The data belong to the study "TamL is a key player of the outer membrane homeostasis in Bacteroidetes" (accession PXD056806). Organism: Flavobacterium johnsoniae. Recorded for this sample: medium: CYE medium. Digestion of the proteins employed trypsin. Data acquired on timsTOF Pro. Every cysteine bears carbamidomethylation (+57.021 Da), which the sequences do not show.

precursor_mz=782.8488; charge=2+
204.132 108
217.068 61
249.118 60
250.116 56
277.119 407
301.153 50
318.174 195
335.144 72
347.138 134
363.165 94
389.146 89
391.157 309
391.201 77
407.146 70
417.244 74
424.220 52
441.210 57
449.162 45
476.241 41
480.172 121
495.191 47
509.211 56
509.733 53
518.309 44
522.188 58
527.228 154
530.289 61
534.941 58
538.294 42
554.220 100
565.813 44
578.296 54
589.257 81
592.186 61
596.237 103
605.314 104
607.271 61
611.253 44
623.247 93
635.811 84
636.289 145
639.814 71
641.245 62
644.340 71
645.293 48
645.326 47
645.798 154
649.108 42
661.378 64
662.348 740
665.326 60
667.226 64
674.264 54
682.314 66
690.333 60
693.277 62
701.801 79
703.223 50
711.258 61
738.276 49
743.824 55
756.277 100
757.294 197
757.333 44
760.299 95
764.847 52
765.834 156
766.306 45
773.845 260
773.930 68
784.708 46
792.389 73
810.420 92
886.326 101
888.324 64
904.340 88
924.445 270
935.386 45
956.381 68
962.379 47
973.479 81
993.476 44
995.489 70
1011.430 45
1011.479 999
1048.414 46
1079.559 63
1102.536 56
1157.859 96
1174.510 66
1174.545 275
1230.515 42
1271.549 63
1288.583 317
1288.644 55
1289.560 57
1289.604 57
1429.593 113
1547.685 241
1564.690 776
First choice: FENYSDFGSTVNGK 99%
Mods: none; Formula: C69H97N17O25; Calculated monoisotopic mass: 1563.6842 Da; Precursor mass error: -0.7 ppm; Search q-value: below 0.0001; Protein's organism: Flavobacterium johnsoniae; Neutral mass: 1563.683 Da; Order not shown by the fragments: F1-E2, S9-T10, G13-K14
Fragment matches: 204.13 y2; 249.12 a2; 277.12 b2; 301.15 y3-NH3; 318.17 y3; 363.17 a3; 391.16 b3; 417.24 y4; 480.17 internal NYSD; 554.22 b4; 605.31 y6; 623.25 b5-H2O; 636.29 y12-NH3^2+; 641.25 b5; 644.34 y7-H2O; 645.33 y7-NH3; 662.35 y7; 738.28 b6-H2O; 756.28 b6; 773.85 precursor-H2O^2+; 792.39 y8-NH3; 886.33 b7-NH3; 924.45 y9; 993.48 y10-H2O; 1011.48 y10; 1174.55 y11; 1230.52 b11-NH3; 1271.55 y12-NH3; 1288.58 y12; 1564.69 precursor